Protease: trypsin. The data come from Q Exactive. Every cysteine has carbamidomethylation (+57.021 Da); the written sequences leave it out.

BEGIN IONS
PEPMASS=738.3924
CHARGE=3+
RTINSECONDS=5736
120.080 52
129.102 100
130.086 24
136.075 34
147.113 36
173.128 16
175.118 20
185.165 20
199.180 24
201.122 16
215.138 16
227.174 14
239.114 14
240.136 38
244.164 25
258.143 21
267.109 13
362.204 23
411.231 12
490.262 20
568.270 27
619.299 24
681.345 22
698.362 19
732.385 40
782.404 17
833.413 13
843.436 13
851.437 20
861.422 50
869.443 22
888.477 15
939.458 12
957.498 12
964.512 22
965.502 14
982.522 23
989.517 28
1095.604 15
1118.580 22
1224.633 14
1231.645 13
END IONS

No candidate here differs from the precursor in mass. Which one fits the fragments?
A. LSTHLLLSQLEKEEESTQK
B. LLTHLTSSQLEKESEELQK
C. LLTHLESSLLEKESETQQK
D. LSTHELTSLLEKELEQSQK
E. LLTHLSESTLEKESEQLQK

D
Series b and y, matched ions: 2 for A, 2 for B, 2 for C, 17 for D and 10 for E.

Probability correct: 99%
Fragment assignments: 129.102 (y1-H2O); 130.086 (y1-NH3); 147.113 (y1); 173.128 (a2); 199.180 (int LL-CO); 201.122 (b2); 215.138 (int LT); 227.174 (int LL); 239.114 (int TH); 258.143 (y2-NH3); 267.109 (int HE); 362.204 (y3); 490.262 (y4); 568.270 (b5); 619.299 (y5); 681.345 (b6); 732.385 (y6); 782.404 (b7); 843.436 (y7-H2O); 851.437 (b8-H2O); 861.422 (y7); 869.443 (b8); 964.512 (b9-H2O); 982.522 (b9); 989.517 (y8); 1095.604 (b10); 1118.580 (y9); 1224.633 (b11); 1231.645 (y10)